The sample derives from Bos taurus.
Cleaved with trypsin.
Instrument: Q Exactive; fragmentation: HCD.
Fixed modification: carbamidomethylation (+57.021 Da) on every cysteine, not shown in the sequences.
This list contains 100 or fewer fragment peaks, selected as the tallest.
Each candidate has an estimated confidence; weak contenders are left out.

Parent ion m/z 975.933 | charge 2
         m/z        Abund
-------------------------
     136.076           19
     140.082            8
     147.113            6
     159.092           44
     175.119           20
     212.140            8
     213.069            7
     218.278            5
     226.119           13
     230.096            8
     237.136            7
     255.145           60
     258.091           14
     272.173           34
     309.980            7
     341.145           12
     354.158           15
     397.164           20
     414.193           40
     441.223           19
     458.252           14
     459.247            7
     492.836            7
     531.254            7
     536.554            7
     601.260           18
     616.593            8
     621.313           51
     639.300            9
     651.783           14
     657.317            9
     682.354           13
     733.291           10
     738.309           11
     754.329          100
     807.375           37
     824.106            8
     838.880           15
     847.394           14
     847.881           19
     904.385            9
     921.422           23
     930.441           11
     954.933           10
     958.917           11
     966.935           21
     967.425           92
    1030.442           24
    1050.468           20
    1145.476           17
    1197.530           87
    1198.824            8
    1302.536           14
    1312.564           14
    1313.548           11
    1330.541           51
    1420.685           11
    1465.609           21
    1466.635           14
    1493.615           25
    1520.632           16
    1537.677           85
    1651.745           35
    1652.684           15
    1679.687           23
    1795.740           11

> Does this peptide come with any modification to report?
No, there is none to report.

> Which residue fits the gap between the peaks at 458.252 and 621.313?
Between the peaks lies a gap of 163.061, matching tyrosine (Y), for which the residue mass is 163.063.

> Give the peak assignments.
imm(Y): 136.076
imm(W): 159.092
y1: 175.119
internal-PQ: 226.119
a2: 230.096
y2-NH3: 255.145
b2: 258.091
y2: 272.173
internal-PQD: 341.145
b3-NH3: 397.164
b3: 414.193
y3-NH3: 441.223
y3: 458.252
b10²⁺: 601.260
y4: 621.313
b5: 639.300
b12-H2O²⁺: 738.309
b6: 754.329
y6: 807.375
y13-NH3²⁺: 838.880
y13²⁺: 847.394
y7-NH3: 904.385
y7: 921.422
p-H2O²⁺: 966.935
p-NH3²⁺: 967.425
b8: 1030.442
y8: 1050.468
y9: 1197.530
y10: 1312.564
b11: 1330.541
a12: 1465.609
b12: 1493.615
y12-NH3: 1520.632
y12: 1537.677
b13: 1679.687

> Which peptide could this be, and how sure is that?
CPRPQDFENGEYWPR
P(correct): 99%

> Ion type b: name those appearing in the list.
b2, b3, b5, b6, b8, b10, b11, b12 and b13.

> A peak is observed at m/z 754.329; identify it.
You are looking at b6 at m/z 754.329, which corresponds to the first 6 residues (CPRPQD), charge 1+.